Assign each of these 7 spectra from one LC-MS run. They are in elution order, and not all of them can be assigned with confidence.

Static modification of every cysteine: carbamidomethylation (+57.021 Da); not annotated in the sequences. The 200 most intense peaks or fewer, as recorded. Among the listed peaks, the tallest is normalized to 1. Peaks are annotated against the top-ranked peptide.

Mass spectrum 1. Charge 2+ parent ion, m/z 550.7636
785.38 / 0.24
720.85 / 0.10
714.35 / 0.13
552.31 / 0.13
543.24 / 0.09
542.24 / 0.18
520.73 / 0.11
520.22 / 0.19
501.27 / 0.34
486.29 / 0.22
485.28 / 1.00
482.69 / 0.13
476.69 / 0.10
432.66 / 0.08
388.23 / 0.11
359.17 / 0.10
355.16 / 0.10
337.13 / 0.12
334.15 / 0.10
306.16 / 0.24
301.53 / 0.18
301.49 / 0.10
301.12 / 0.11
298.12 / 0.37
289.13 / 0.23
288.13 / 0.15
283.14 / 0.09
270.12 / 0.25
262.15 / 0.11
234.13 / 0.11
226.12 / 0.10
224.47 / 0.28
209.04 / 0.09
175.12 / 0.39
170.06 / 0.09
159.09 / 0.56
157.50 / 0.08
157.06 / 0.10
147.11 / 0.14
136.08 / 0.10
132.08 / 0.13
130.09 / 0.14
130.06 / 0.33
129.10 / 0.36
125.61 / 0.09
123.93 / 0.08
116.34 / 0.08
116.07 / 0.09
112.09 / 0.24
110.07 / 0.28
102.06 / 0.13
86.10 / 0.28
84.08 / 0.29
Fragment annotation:
y(1): 175.12
y(4): 388.23
y(5): 485.28
y(7): 714.35
y(8): 785.38
b(2)-H2O: 298.12
a(1): 102.06
a(2): 288.13
a(3): 359.17
precursor-NH3++: 542.24
int(DPAA): 355.16
immonium R-NH3: 112.09
immonium W: 159.09
y(5) isotope: 486.29
What it could be:
1) EWANDPAAAR - 0.75
Observed mass: 1099.513 Da

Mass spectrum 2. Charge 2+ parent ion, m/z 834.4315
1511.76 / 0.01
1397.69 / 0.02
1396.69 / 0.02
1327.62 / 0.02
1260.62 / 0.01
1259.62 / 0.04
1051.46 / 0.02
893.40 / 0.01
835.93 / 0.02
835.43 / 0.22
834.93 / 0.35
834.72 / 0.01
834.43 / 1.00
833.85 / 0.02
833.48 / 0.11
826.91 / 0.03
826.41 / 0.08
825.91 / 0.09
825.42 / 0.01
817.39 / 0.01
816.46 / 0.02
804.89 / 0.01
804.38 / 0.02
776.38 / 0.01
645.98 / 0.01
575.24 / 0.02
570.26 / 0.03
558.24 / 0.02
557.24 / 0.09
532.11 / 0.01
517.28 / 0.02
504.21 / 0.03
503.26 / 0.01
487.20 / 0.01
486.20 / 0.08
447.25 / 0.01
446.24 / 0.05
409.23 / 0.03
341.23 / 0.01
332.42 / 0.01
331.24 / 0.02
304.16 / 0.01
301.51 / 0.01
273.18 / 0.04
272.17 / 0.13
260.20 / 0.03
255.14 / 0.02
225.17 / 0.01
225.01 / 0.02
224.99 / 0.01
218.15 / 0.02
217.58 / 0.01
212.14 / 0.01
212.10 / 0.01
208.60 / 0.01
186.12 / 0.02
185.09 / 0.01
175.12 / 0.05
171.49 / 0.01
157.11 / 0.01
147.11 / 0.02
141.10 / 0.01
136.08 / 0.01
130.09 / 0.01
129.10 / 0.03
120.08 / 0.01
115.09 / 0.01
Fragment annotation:
y(1): 175.12
y(2): 272.17
y(3): 409.23
y(11): 1327.62
y(13): 1511.76
b(3): 341.23
b(11): 1259.62
b(12): 1396.69
y(1)-H2O: 157.11
y(2)-NH3: 255.14
precursor-H2O++: 825.42
precursor-NH3++: 825.91
precursor++: 834.43
immonium Y: 136.08
y(2) isotope: 273.18
precursor-NH3++ isotope: 826.41
precursor-NH3++ 2nd isotope: 826.91
b(11) isotope: 1260.62
b(12) isotope: 1397.69
What it could be:
1) RLAPGYAQCLEHPR - 0.65
Observed mass: 1666.848 Da

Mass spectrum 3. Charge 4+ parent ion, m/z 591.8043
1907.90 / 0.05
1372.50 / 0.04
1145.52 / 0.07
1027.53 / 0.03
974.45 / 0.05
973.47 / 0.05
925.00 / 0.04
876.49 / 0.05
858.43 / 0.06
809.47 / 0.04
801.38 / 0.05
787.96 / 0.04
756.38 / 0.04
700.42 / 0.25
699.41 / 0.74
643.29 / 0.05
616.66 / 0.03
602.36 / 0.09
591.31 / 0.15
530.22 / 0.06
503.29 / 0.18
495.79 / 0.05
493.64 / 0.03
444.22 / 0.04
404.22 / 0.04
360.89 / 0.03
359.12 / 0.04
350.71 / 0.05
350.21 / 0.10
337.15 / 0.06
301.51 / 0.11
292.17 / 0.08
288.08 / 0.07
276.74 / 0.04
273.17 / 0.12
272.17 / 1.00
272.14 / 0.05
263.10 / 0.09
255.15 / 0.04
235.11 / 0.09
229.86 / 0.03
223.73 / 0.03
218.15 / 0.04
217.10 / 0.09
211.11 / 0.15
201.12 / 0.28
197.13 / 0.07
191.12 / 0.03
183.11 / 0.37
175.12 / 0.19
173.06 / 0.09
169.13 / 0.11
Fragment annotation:
y(1): 175.12
y(2): 272.17
b(2): 173.06
b(3): 288.08
b(18)++: 973.47
y(2)-NH3: 255.15
int(DDGA): 359.12
y(2) isotope: 273.17
What it could be:
1) GDDLIILGDDGAERTRFTFPR - 0.65
Observed mass: 2363.188 Da

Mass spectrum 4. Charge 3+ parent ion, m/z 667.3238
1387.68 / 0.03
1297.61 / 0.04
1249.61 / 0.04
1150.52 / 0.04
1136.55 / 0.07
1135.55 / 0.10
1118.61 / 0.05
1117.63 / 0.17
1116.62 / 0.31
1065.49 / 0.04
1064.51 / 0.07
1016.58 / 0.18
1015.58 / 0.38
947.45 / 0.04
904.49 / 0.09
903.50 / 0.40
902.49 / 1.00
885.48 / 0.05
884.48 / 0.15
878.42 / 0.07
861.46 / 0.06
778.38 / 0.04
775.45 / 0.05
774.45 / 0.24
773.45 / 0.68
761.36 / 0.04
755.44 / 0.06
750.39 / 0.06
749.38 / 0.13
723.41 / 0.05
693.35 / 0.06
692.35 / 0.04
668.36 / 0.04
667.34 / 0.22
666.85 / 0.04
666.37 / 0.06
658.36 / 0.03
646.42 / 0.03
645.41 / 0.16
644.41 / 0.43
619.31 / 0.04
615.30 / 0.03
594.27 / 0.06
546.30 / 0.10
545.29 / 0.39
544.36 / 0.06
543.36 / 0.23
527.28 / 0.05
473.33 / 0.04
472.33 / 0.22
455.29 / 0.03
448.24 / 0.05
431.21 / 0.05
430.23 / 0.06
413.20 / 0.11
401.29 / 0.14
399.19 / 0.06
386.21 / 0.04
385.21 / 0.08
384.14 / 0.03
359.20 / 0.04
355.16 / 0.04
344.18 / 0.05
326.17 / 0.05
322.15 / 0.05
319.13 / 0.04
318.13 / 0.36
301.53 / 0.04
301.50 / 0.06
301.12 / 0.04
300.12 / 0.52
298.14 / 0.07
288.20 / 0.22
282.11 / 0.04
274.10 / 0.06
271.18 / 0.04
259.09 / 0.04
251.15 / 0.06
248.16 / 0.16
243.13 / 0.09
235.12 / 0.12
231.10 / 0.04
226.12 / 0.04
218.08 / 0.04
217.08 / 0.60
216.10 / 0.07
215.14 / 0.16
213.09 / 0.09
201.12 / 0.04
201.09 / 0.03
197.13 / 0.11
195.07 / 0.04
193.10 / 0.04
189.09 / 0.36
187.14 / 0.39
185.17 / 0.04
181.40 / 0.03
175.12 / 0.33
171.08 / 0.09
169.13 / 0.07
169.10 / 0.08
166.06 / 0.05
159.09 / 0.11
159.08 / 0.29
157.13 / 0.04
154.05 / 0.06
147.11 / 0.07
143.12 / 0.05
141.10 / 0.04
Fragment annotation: none
What it could be: not identified
Observed mass: 1998.950 Da
A peptide near this m/z would explain some peaks: SETLEETAALIR, 2+, precursor 666.86. Ions: y(1) 175.12, b(2) 217.08, y(2) 288.20, b(3) 318.13, y(3) 401.29, y(4) 472.33, y(5) 543.36, y(6) 644.41, y(7) 773.45, y(8) 902.49, y(9) 1015.58, y(10) 1116.62

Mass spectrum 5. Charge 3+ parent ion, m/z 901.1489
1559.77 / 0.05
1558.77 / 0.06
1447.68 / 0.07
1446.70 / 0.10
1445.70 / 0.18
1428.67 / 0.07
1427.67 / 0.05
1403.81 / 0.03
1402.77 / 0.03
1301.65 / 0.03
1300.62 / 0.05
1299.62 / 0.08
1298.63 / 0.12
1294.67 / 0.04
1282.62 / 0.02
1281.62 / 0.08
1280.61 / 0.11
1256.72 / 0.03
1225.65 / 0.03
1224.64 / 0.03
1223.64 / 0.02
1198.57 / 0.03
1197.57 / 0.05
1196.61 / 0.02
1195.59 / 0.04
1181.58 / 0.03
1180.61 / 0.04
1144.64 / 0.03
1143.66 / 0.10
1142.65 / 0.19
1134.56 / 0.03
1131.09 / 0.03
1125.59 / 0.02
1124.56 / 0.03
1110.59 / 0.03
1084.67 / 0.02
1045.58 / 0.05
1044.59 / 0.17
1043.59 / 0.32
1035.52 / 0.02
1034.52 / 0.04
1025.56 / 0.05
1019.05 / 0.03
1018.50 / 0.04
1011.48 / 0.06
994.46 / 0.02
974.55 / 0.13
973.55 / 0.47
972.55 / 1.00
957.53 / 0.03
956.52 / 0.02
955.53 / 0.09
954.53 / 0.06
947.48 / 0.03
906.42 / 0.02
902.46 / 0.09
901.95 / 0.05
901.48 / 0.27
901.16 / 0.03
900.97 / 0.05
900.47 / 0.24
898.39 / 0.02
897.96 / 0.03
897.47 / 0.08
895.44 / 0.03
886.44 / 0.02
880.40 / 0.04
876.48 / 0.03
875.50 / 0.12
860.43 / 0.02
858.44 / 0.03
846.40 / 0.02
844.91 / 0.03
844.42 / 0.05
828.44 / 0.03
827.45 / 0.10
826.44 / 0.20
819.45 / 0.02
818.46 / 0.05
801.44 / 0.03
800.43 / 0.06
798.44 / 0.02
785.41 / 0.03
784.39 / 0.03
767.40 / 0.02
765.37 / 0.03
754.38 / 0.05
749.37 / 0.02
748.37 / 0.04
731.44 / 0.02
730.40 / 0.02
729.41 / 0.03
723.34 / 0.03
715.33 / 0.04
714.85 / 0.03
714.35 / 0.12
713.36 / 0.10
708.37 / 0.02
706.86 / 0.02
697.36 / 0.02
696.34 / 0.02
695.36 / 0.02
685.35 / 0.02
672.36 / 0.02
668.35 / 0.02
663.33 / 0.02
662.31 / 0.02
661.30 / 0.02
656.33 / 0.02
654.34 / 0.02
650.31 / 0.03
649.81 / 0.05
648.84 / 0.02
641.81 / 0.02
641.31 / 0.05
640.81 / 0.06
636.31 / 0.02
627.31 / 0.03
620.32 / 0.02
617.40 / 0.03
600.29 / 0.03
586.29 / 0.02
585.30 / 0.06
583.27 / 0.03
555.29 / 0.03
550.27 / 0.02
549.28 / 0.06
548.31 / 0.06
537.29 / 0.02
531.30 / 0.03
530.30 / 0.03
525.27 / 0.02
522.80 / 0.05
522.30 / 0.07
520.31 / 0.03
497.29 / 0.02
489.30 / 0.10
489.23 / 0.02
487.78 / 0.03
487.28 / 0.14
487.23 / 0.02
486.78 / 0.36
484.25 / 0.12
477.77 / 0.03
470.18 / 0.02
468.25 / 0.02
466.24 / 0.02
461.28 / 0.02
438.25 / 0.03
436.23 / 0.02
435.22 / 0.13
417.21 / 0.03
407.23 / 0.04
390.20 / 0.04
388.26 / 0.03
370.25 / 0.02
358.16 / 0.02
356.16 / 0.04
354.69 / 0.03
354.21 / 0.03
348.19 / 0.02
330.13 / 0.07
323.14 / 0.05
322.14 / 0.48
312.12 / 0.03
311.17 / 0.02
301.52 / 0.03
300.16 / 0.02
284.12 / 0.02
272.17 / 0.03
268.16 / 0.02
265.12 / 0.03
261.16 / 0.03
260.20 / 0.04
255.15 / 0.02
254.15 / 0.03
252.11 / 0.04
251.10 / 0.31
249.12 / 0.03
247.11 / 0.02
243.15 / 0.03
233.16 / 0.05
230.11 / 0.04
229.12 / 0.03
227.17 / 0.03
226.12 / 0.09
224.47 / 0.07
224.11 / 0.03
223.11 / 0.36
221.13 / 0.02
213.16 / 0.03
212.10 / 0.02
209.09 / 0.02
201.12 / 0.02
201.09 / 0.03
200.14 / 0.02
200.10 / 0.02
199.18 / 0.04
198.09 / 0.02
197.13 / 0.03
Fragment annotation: none
What it could be: no reliable match
Observed mass: 2700.425 Da

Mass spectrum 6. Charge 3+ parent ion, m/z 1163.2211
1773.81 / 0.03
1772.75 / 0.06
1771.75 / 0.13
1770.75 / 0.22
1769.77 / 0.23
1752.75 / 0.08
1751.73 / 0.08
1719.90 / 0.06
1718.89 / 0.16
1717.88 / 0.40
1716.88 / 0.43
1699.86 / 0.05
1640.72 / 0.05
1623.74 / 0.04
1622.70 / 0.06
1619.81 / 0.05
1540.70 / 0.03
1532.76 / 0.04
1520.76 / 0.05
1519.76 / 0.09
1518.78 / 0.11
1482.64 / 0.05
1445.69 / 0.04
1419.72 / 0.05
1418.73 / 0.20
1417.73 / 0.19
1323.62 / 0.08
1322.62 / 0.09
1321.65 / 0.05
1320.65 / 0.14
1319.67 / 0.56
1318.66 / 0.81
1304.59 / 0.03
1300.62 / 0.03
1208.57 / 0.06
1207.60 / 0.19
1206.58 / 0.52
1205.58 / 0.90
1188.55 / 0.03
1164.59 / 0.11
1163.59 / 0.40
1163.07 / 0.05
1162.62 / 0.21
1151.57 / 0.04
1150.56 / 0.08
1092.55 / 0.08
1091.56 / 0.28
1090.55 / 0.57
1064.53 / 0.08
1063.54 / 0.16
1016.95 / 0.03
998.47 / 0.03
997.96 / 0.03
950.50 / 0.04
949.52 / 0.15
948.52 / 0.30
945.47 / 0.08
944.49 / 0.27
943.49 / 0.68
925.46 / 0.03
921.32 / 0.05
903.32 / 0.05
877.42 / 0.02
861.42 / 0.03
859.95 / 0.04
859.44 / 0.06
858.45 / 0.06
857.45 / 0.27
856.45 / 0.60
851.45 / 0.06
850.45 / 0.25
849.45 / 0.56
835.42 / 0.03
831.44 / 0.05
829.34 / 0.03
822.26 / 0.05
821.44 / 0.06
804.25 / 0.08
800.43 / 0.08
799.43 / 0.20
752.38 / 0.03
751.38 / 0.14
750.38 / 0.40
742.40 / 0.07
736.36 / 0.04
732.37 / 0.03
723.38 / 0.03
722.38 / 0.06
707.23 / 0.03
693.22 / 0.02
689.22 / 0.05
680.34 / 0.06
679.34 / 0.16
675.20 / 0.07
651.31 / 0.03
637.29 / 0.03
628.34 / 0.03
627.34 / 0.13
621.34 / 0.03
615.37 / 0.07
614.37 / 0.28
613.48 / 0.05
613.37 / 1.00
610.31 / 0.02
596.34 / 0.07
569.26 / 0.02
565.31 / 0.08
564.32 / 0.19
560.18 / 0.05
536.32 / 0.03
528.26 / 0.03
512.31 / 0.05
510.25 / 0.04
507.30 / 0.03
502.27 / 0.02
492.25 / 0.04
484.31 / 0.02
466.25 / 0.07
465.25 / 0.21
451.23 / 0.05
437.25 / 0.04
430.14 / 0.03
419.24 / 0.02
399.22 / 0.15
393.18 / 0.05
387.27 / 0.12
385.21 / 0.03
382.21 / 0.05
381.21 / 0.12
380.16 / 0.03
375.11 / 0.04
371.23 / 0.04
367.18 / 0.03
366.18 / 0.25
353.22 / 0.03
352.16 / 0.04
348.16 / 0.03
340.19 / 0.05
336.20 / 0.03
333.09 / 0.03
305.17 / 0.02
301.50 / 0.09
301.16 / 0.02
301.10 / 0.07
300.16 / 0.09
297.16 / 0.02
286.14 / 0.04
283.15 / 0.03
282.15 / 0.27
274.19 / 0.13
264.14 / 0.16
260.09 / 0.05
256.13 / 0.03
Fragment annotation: none
What it could be: not identified
Observed mass: 3486.641 Da

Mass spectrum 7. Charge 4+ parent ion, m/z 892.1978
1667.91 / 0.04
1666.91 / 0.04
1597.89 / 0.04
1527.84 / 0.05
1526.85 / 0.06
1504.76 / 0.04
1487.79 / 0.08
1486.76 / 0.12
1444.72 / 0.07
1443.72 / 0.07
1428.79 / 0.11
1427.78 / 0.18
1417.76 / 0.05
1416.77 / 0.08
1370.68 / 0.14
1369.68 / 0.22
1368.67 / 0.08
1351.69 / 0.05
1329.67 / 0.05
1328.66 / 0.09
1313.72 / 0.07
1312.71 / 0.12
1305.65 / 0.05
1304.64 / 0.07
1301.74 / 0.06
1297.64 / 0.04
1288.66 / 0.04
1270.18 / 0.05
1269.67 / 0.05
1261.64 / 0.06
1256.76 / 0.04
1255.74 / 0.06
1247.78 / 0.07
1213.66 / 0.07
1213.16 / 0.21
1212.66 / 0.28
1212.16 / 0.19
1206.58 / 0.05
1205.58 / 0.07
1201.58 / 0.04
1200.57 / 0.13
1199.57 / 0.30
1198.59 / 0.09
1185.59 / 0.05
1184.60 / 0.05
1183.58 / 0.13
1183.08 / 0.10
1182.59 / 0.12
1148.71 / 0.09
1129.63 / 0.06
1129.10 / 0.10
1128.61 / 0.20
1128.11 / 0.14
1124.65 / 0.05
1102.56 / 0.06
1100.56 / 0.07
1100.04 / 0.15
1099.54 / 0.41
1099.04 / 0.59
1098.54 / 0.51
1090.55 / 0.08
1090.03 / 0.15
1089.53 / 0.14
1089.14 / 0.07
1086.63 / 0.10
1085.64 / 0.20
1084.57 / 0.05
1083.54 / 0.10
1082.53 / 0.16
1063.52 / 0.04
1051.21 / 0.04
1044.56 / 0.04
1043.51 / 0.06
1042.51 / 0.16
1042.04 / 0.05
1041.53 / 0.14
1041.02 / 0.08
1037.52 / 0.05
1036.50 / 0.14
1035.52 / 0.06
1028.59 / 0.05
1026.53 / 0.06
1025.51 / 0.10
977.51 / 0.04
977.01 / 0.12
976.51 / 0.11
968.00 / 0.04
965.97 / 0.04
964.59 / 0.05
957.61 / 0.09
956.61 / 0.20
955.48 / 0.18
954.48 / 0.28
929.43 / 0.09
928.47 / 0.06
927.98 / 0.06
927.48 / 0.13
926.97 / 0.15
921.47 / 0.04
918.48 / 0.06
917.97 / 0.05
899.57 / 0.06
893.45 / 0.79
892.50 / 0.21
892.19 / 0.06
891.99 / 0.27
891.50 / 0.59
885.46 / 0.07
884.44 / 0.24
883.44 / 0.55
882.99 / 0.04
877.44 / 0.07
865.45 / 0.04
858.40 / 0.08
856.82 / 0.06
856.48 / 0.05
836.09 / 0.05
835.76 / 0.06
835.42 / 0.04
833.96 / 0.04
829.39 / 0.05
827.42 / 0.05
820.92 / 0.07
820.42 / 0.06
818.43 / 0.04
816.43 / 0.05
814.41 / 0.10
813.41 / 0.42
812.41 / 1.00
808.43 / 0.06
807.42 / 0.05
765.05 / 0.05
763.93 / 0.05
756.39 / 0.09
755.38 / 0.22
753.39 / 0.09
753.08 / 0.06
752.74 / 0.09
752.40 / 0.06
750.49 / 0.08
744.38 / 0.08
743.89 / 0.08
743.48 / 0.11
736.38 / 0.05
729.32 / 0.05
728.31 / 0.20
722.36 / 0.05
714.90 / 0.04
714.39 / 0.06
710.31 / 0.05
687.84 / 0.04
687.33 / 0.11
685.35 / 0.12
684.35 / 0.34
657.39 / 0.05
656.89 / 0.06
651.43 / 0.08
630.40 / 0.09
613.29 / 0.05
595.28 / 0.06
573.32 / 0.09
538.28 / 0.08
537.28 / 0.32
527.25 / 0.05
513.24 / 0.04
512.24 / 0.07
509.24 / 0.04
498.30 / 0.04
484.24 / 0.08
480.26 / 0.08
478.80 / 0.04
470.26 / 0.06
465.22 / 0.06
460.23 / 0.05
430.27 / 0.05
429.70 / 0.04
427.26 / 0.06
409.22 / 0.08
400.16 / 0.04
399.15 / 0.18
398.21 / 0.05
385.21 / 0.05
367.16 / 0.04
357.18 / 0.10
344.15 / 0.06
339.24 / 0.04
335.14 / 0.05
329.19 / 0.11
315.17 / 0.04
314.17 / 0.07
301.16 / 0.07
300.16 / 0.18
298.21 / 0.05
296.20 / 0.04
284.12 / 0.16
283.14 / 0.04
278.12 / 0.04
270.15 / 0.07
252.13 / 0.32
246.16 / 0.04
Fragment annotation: none
What it could be: none found
Observed mass: 3564.762 Da

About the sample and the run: The specimen is from Streptomyces peucetius subsp. caesius. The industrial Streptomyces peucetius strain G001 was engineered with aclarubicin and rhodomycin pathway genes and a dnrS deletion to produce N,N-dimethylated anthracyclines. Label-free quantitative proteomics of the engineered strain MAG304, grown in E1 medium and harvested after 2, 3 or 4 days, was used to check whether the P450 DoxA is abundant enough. Proteins were digested with trypsin. MS/MS on Q Exactive HF, fragmentation by HCD.